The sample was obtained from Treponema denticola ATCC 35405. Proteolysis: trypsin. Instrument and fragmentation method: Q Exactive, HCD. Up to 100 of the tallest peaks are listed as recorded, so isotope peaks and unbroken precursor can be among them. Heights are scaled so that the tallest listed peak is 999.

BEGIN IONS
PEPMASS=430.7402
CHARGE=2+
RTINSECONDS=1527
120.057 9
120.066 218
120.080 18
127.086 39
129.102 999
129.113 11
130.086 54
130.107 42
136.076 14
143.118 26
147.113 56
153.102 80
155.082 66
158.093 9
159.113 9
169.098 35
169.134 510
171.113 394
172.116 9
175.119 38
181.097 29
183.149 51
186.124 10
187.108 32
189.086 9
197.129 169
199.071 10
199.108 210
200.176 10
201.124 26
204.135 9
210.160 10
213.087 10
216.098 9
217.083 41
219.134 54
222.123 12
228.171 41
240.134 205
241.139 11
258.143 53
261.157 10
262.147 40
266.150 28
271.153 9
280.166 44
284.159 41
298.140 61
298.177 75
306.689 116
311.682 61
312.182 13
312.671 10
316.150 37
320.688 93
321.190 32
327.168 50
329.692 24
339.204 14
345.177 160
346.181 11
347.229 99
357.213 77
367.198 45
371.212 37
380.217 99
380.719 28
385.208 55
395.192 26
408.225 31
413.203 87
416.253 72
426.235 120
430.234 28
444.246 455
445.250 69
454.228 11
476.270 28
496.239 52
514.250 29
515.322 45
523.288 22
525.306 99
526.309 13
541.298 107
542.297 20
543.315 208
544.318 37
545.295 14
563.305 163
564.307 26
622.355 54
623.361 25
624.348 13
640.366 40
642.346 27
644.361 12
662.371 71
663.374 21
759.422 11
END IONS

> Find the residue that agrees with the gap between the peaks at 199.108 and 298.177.
With a residue mass of 99.068, valine (V) matches the gap of 99.069.

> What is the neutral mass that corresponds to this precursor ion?
Applying (m/z − 1.00728) × 2 yields 859.466 Da.

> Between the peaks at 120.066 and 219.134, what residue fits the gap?
Taking the difference yields 99.068, in agreement with valine (V), residue mass 99.068.

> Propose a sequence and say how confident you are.
  TPVSEKVT | 99%

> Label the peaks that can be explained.
120.07 = y1 +T, 219.13 = y2 +V, 347.23 = y3 +K, 476.27 = y4 +E, 563.31 = y5 +S, 662.37 = y6 +V, 759.42 = y7 +P, 380.22 = y7++, 199.11 = b2 +TP, 298.18 = b3 +V, 385.21 = b4 +S, 514.25 = b5 +E, 642.35 = b6 +K, 371.21 = b7++ +V, 201.12 = y2-H2O, 545.30 = y5-H2O, 644.36 = y6-H2O, 181.10 = b2-H2O, 280.17 = b3-H2O, 367.20 = b4-H2O, 496.24 = b5-H2O, 312.67 = b6-H2O++, 171.11 = a2, 357.21 = a4, 266.15 = int. PVS-H2O, 284.16 = int. PVS, 298.14 = int. VSE-H2O, 316.15 = int. VSE, 327.17 = int. SEK-H2O, 345.18 = int. SEK, 413.20 = int. PVSE, 444.25 = int. VSEK, 541.30 = int. PVSEK, 640.37 = int. PVSEKV, 172.12 = a2 isotope, 346.18 = int. SEK isotope, 380.72 = y7++ isotope, 445.25 = int. VSEK isotope, 542.30 = int. PVSEK isotope, 564.31 = y5 isotope, 663.37 = y6 isotope

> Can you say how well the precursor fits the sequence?
Theoretical m/z 430.7398; mass error +0.9 ppm.

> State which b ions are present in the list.
b2, b3, b4, b5, b6 and b7.

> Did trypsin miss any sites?
Cleavage did not occur after K6; the total is 1.